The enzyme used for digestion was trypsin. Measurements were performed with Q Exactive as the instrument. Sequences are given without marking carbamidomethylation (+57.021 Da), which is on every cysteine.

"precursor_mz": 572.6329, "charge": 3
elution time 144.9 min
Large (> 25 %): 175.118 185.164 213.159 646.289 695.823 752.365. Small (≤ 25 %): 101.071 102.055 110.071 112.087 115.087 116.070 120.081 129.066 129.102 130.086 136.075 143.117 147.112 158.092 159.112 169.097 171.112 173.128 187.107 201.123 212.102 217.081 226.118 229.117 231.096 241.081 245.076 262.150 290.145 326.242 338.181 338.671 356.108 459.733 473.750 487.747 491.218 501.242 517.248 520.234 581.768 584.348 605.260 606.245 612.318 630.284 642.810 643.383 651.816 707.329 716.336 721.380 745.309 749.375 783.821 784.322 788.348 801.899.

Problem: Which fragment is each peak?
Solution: imm. E (102.055), imm. R-NH3 (112.087), y(1)-NH3 (158.092), y(1) (175.118), a(2) (185.164), VE-CO internal (201.123), b(2) (213.159), ED-CO internal (217.081), VE internal (229.117), TE internal (231.096), ED internal (245.076), y(2) (290.145), b(3) (326.242), y(5)^2 (338.671), y(7)^2 (459.733), y(8)^2 (517.248), y(4) (520.234), y(9)^2 (581.768), y(10)^2 (646.289), y(11)^2 (695.823), y(12)^2 (752.365), y(6)-NH3 (788.348), y(13)^2 (801.899)

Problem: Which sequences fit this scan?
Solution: IVLVEEDLERTEDR (confidence 99%)

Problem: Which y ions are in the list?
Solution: y1, y2, y4, y5, y7, y8, y9, y10, y11, y12 and y13.

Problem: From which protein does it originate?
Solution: BMA-LEV-11, isoform e (Bma-lev-11, A0A0J9YBS9), residues 55 to 68; it is shared, with other genes numbering 1.

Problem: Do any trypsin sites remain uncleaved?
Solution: 1 in total, after R10.

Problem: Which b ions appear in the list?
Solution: b2 and b3.